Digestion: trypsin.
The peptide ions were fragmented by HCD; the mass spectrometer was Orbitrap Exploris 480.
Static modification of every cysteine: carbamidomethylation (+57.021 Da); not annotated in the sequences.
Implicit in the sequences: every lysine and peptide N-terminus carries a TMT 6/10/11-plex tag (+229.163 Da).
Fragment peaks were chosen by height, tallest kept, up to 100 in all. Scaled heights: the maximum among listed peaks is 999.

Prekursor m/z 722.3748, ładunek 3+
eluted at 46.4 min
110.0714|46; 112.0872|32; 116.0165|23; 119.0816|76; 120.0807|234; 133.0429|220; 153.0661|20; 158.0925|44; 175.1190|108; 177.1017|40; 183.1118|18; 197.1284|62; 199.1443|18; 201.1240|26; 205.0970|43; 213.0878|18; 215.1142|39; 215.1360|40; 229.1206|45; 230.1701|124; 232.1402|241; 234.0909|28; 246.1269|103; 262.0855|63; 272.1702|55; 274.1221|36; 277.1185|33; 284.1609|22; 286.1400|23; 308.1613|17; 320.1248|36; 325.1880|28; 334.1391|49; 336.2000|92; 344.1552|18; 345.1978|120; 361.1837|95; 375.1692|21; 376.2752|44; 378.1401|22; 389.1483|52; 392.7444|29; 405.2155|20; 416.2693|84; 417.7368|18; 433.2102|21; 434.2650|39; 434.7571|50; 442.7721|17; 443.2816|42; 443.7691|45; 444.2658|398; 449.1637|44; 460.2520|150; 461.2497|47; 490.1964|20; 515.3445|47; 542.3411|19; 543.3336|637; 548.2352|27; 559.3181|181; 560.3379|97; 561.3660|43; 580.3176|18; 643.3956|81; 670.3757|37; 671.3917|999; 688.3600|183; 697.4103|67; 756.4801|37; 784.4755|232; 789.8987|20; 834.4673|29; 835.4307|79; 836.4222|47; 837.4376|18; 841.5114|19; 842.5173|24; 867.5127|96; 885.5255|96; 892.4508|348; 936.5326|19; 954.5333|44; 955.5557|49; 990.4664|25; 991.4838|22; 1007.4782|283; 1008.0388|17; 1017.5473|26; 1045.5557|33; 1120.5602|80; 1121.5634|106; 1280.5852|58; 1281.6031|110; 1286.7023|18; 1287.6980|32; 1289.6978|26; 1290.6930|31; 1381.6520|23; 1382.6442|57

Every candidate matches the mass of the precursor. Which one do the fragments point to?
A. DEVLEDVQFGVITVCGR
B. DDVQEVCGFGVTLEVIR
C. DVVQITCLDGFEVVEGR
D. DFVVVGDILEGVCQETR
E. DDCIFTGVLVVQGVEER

Answer: C, DVVQITCLDGFEVVEGR. How many b and y ions does each candidate match? 4 for A, 3 for B, 19 for C, 4 for D and 3 for E.

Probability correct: 99%
Fragment assignments: immonium R-NH3 112.0872, immonium F 120.0807, immonium C(cam) 133.0429, y(1)-NH3 158.0925, y(1) 175.1190, GF-CO internal 177.1017, VV internal 199.1443, GF internal 205.0970, y(2)-NH3 215.1142, tag ion 230.1701, y(2) 232.1402, TC-CO internal 234.0909, CL-CO internal 246.1269, TC internal 262.0855, CL internal 274.1221, FE internal 277.1185, LDG internal 286.1400, DGF internal 320.1248, GFE internal 334.1391, y(3)-NH3 344.1552, b(1) 345.1978, y(3) 361.1837, ITC internal 375.1692, CLD internal 389.1483, a(2) 416.2693, LDGF internal 433.2102, b(2) 444.2658, DGFE internal 449.1637, y(4) 460.2520, TCLD internal 490.1964, b(3) 543.3336, y(5) 559.3181, a(4) 643.3956, b(4) 671.3917, y(6) 688.3600, a(5) 756.4801, b(5) 784.4755, y(7) 835.4307, b(6)-H2O 867.5127, b(6) 885.5255, y(8) 892.4508, y(9) 1007.4782, b(7) 1045.5557, y(10) 1120.5602, y(10) M+1 1121.5634, y(11) 1280.5852, y(12) 1381.6520